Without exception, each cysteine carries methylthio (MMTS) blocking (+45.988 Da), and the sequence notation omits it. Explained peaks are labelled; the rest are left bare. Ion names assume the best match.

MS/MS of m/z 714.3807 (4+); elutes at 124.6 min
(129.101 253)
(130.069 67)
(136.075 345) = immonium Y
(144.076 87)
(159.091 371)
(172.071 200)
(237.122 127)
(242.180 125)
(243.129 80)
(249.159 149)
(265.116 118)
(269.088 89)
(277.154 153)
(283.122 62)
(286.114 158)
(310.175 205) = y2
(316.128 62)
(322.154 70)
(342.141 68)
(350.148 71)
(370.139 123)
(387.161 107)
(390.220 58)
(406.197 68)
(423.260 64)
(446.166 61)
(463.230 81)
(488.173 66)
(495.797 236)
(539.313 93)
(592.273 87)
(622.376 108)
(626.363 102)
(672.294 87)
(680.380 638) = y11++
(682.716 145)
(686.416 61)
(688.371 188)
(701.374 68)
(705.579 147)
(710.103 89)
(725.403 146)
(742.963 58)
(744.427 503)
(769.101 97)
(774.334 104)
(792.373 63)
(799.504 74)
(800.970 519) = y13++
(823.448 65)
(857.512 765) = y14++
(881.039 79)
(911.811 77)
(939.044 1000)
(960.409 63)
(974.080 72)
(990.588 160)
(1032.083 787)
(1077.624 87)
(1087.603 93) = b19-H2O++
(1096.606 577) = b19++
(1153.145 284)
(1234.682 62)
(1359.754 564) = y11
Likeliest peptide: EISAQTFSYNLKINLSRIISHEYK
How sure: 85%
Could also be: none of these 15%
Modified residues: none | Chemical formula: C129H204N34O39 | Calculated mass: 2853.5025 Da | Intensity explained: 31% | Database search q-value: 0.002 | Protein: Transmembrane protein (POCTA_138.1.T0320079, A0A8S1TW29) | Neutral mass: 2853.494 Da | Residues whose order the peaks leave open: E1-N10, K12-I13, N14-I19, S20-E22, Y23-K24

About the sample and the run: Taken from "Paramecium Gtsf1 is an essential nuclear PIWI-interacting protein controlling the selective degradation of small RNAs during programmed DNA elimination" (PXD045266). The analysed material came from Paramecium triaurelia. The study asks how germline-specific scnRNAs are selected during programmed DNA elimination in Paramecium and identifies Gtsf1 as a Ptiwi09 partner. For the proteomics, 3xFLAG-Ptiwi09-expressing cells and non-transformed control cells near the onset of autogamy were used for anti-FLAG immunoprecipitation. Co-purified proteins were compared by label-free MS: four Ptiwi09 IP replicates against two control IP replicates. Sample conditions: strain: 51; material: whole cells; time: about 1.5 h before onset of autogamy; extract: anti-FLAG immunoprecipitation. Enzyme used for proteolysis: trypsin. Run on LTQ Orbitrap Elite.